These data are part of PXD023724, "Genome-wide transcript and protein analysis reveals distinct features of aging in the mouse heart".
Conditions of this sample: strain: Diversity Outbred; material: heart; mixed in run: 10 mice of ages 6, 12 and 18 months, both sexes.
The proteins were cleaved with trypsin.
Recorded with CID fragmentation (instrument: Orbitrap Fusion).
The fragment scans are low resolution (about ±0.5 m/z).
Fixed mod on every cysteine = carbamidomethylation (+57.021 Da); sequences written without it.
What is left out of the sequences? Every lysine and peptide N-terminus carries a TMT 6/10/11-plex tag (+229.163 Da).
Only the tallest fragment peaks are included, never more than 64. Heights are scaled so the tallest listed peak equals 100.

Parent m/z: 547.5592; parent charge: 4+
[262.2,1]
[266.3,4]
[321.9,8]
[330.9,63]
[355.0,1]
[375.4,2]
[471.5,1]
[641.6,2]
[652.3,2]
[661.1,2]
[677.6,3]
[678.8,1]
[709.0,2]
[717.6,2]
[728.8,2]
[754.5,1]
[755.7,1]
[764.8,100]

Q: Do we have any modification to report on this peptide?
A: Modifications to report: none.

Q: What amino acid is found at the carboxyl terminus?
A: That is arginine (R).

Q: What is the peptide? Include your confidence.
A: AGLLGLLEEMRDERLSR
Probability correct: 0.99
Runners-up: n/a

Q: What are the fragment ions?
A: 266.3 y4++; 330.9 y5++; 717.6 y11++; 764.8 b12++

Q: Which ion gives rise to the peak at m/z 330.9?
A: The annotation at m/z 330.9 is y5++, which stands for the last 5 residues (ERLSR), charge 2+.

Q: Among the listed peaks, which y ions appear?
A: y4, y5 and y11.